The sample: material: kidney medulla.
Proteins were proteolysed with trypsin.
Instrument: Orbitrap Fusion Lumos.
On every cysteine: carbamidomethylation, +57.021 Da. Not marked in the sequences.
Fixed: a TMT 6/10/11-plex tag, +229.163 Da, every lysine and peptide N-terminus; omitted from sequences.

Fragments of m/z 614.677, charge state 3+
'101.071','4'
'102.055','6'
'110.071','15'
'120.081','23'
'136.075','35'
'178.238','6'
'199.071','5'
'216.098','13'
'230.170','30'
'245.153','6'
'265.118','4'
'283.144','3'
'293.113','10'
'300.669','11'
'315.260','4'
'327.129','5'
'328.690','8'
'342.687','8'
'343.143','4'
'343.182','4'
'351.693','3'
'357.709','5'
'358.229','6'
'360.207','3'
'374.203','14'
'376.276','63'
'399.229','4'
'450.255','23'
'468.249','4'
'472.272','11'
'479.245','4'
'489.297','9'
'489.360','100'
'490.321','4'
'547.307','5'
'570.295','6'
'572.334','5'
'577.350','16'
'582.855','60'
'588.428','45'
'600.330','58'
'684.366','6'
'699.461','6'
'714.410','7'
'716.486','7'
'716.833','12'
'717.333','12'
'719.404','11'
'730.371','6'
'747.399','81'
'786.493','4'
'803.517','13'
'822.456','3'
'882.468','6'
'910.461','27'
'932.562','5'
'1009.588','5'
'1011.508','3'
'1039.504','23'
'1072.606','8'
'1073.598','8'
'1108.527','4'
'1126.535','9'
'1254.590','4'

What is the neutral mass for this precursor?
1841.009 Da; that is (m/z − 1.00728) times 3.

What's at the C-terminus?
Lysine [K].

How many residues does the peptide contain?
Peptide length = 11 residues.

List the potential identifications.
QNQFYESQVIK
Confidence in the match: high, 99%

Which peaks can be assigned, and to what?
376.28: y(1)
489.36: y(2)
588.43: y(3)
716.49: y(4)
803.52: y(5)
932.56: y(6)
358.23: b(1)
472.27: b(2)
600.33: b(3)
747.40: b(4)
910.46: b(5)
1039.50: b(6)
1126.54: b(7)
1254.59: b(8)
699.46: y(4)-17
786.49: y(5)-17
730.37: b(4)-17
1108.53: b(7)-18
572.33: a(3)
719.40: a(4)
882.47: a(5)
1011.51: a(6)
216.10: internal SQ
265.12: internal YE-28
293.11: internal YE
101.07: immonium Q
102.06: immonium E
120.08: immonium F
136.08: immonium Y
230.17: intact tag